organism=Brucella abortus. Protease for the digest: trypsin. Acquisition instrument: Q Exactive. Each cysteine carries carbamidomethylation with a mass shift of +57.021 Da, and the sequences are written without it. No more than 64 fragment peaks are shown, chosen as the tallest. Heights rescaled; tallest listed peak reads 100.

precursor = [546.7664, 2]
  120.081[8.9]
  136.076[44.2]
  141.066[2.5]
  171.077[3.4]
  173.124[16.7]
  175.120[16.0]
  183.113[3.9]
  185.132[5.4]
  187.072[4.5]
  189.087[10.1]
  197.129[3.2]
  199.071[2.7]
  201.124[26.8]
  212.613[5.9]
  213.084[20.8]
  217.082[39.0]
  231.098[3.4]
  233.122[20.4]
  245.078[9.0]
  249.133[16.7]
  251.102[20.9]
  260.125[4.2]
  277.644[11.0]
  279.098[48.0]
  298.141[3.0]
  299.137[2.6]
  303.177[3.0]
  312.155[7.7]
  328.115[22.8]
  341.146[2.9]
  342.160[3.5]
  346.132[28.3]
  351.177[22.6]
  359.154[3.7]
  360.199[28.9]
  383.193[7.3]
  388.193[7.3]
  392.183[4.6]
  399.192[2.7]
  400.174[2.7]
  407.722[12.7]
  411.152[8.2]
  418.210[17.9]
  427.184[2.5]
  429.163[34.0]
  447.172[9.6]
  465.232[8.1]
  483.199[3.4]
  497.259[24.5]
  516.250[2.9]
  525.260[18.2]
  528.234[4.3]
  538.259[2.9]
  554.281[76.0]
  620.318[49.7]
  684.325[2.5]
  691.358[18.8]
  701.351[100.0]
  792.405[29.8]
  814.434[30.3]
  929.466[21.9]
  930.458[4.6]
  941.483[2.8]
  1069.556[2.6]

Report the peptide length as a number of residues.
Its length is 10 residues.

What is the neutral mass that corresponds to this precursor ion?
The value is 1091.518 Da, the product of (m/z − 1.00728) and 2.

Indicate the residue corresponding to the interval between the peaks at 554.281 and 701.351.
Gap 147.070: phenylalanine (F), residue mass 147.068.

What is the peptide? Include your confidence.
* YDIFGHGGAR | confident

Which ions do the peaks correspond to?
mz,ion
701.35,y7+
554.28,y6+
279.10,b2+
136.08,Imm-Y
814.43,y8+
360.20,y4+
497.26,y5+
351.18,y7++
929.47,y9+
251.10,a2+
249.13,y5++
175.12,y1+
407.72,y8++
277.64,y6++
120.08,Imm-F
465.23,y9++
392.18,b3+
342.16,internal-FGH
303.18,y3+
538.26,precursor-NH3++
684.33,y7-NH3+

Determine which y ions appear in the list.
y1, y3, y4, y5, y6, y7, y8 and y9.